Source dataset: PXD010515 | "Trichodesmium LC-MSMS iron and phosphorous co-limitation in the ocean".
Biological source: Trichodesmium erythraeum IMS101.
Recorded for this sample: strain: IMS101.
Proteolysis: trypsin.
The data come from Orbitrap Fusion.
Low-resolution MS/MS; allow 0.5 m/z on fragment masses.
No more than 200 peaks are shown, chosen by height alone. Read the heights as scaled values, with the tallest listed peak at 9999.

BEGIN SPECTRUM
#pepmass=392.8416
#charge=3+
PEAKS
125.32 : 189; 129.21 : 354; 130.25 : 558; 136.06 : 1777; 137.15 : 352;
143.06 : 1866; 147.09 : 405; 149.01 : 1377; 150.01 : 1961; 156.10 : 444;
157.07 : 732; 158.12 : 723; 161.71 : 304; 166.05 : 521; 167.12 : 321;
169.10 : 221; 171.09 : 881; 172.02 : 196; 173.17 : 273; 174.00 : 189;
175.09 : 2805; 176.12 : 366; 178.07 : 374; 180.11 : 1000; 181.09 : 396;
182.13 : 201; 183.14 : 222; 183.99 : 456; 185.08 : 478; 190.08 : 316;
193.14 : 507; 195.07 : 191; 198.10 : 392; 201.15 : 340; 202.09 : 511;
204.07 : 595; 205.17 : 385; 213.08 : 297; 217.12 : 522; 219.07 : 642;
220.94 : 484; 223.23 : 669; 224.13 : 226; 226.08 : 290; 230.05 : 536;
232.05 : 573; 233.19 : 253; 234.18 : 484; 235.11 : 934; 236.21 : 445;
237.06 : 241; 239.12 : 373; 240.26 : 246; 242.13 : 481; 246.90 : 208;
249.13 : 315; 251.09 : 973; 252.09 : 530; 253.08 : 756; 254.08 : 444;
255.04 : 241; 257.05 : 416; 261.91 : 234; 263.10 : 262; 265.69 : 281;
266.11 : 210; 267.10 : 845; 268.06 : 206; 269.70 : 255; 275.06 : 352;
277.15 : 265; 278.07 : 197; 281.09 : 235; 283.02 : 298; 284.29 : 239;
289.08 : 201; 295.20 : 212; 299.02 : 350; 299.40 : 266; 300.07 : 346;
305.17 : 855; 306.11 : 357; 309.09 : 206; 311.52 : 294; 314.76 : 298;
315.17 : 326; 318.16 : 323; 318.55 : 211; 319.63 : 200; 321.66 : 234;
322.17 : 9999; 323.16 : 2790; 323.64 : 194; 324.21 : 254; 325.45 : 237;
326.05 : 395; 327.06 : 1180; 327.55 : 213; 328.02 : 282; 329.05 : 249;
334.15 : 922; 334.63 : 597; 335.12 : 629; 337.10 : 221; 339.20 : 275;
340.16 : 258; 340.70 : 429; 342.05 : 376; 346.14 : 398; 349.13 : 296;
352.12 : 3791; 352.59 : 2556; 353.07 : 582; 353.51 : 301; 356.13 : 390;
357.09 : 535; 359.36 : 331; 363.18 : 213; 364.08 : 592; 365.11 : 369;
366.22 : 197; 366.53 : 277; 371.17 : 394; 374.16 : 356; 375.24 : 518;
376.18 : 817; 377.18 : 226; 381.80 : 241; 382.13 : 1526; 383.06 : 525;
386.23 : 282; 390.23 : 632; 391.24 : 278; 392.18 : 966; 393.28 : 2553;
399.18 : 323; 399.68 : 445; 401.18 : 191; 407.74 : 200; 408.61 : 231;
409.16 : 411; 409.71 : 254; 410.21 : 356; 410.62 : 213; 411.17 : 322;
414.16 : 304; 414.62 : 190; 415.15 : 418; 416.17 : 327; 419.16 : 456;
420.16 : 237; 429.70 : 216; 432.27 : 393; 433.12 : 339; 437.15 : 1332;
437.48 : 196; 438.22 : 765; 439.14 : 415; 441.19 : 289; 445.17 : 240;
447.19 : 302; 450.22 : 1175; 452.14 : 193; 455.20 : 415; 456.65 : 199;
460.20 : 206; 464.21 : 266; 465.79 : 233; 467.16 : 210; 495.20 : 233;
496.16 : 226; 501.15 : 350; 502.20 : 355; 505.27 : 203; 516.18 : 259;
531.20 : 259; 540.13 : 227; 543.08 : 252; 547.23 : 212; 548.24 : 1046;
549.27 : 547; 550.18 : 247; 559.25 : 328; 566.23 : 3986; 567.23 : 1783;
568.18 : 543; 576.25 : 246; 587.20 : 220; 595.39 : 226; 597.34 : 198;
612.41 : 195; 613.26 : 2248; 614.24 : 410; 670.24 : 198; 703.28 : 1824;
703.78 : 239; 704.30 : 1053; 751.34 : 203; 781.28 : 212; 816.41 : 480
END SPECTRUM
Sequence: NDMLHEDFR
Conf.: high
Other contenders: none close
Monoisotopic mass: 1175.5030 Da
Mass error: +0.0 ppm
Explained intensity: 26%
Bonds covered: 7 of 8
Species: Trichodesmium erythraeum
Measured neutral mass: 1175.503 Da
Assignments: 175.09 = y1 | 230.05 = b2 | 235.11 = y5+++ | 305.17 = y2-NH3 | 322.17 = y2 | 352.12 = y5++ | 437.15 = y3 | 548.24 = y4-H2O | 566.23 = y4 | 567.23 = y4 M+1 | 703.28 = y5 | 816.41 = y6